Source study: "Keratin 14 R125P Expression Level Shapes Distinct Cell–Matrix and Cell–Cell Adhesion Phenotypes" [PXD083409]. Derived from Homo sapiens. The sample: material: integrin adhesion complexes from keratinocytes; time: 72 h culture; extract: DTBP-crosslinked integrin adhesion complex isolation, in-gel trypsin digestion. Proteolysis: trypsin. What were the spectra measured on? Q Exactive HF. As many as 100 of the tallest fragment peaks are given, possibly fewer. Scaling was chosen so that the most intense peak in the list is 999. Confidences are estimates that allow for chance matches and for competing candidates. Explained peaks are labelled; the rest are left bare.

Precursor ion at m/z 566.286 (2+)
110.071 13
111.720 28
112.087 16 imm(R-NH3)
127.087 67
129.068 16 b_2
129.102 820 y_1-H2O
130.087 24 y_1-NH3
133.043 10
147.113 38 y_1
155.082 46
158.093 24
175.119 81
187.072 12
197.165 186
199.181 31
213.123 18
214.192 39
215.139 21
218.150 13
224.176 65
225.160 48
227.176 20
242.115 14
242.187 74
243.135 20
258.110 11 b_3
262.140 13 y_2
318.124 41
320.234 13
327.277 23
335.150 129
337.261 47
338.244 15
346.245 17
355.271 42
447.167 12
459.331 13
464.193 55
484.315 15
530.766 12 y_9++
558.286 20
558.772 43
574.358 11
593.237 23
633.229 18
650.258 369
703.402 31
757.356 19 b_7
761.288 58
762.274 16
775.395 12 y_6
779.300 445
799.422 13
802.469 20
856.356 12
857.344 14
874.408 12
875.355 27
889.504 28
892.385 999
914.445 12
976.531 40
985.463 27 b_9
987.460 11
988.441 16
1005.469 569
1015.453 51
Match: AGEVERDLDK
Assignment confidence: fairly high
Modified residues: none
Formula: C46H78N14O19
Calculated mass: 1130.5568 Da
Intensity explained: 20%
Bond coverage: 7 of 9
Organism: Homo sapiens
Measured neutral mass: 1130.557 Da
Order not shown by the fragments: E5-D7